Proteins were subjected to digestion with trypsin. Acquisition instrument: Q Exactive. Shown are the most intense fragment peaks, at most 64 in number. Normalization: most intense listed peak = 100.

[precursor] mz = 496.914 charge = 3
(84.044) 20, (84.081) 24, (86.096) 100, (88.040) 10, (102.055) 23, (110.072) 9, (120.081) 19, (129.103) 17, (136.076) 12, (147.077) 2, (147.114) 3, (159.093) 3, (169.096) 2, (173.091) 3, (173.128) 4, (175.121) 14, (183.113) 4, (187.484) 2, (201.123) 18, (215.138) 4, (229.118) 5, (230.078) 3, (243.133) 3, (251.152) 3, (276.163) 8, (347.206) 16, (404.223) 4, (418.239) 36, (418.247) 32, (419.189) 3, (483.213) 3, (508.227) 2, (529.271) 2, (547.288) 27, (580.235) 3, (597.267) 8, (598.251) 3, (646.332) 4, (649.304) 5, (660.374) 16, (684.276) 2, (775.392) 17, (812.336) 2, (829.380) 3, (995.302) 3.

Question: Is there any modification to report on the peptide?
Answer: Modifications to report: none.

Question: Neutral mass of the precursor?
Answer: The neutral mass is 1487.720 Da, from (m/z − 1.00728) × 3.

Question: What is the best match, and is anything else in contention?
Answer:
- AGTGVDNVDLEAATR (0.99)

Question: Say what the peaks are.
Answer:
| m/z | ion |
|---|---|
| 84.044 | imm. E-H2O |
| 86.096 | imm. L/I |
| 88.040 | imm. D |
| 102.055 | imm. E |
| 175.121 | y1 |
| 229.118 | int DL |
| 230.078 | int DN |
| 276.163 | y2 |
| 347.206 | y3 |
| 418.239 | y4 |
| 483.213 | b6-H2O |
| 529.271 | y5-H2O |
| 547.288 | y5 |
| 597.267 | b7-H2O |
| 598.251 | b7-NH3 |
| 660.374 | y6 |
| 775.392 | y7 |
| 812.336 | b9-NH3 |
| 829.380 | b9 |

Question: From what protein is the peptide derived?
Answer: D-3-phosphoglycerate dehydrogenase (Phgdh, Q61753), residues 76 to 90.

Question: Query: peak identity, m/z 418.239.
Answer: The peak at m/z 418.239 comes from y4, that is, the last 4 residues (AATR), charge 1+.

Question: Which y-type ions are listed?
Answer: y1, y2, y3, y4, y5, y6 and y7.

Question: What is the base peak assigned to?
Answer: Peak at m/z 86.096, assigned imm. L/I: the immonium ion of leucine or isoleucine.